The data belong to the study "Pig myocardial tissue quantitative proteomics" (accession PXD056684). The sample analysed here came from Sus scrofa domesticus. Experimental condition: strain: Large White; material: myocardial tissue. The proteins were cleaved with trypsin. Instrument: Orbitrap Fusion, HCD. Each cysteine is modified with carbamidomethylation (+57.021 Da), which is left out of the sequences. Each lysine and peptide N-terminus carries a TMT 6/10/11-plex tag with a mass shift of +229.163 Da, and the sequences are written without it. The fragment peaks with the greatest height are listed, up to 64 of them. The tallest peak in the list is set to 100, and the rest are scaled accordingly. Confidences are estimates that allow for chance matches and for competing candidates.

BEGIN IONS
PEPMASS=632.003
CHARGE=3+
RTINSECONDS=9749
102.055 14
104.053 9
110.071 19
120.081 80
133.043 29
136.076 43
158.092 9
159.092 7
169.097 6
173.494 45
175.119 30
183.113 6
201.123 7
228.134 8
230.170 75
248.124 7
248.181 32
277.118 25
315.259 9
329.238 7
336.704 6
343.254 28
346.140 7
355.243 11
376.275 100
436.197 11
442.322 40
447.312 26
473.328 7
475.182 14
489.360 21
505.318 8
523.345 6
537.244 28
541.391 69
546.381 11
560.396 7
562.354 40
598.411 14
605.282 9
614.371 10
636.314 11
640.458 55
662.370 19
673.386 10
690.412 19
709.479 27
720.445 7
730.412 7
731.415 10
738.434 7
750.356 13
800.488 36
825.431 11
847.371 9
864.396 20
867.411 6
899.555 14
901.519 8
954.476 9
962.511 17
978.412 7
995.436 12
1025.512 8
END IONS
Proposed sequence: LVVVCVMNNVTCTR
Estimated probability: 0.99
Modified residues: only the fixed ones
Formula: C76[13C]4H141N22[15N]O23S3
Intensity explained: 40%
Bond coverage: 12 of 13
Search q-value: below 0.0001
Precursor neutral mass: 1892.987 Da
Order not shown by the fragments: C12-T13
Interpreted peaks: 230.170 -> cleaved tag, 541.391 -> b3, 640.458 -> b4, 442.322 -> b2, 800.488 -> b5, 175.119 -> y1, 133.043 -> Imm-C(cam), 537.244 -> y4, 343.254 -> b1, 864.396 -> y7, 899.555 -> b6, 750.356 -> y6, 995.436 -> y8, 636.314 -> y5, 436.197 -> y3, 158.092 -> y1-17, 104.053 -> Imm-M, 315.259 -> a1, 847.371 -> y7-17, 978.412 -> y8-17